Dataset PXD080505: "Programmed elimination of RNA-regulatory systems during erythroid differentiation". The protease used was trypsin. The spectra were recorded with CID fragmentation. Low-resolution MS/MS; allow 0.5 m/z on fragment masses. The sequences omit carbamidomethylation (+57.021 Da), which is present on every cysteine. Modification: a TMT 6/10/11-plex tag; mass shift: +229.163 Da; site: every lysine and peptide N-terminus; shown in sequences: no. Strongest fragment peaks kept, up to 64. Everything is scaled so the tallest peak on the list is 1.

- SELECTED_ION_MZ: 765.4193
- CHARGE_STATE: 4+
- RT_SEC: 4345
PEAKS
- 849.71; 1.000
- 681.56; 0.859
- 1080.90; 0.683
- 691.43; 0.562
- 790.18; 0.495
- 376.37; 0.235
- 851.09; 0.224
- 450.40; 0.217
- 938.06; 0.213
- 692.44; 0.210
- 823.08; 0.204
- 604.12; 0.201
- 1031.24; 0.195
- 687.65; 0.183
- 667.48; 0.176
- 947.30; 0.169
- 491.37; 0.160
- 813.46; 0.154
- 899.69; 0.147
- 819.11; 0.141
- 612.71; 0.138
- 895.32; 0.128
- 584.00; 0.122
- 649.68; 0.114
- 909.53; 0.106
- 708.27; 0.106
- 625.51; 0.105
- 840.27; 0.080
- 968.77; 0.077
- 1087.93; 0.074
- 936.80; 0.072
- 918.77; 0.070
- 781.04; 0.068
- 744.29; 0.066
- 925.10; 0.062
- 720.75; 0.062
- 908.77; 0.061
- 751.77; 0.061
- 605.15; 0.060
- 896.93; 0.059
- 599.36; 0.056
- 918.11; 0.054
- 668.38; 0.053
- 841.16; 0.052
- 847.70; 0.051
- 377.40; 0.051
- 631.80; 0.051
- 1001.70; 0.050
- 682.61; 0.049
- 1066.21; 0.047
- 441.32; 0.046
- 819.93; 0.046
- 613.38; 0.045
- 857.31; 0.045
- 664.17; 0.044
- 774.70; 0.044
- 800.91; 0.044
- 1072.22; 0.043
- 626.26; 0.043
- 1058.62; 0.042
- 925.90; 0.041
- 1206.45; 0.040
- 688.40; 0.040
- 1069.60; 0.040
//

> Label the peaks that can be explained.
y1	376.37
y2	491.37
y4	691.43
y6	899.69
y6^2+	450.40
y9^2+	584.00
y13^2+	800.91
y14^2+	849.71
y15^2+	918.11
b10^2+	681.56
b13^2+	823.08
b15^2+	947.30
b17^2+	1031.24
b18^2+	1080.90
b20^3+	790.18
b21^3+	819.11
b23^3+	895.32
b15-18^2+	938.06
y15^3+ or b9^2+	612.71
y1 isotope	377.40
y4 isotope	692.44

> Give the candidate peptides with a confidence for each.
1. CLLVTLASHHPADFTPAVHASLDK	99%

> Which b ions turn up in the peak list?
b10, b13, b15, b17, b18, b20, b21 and b23.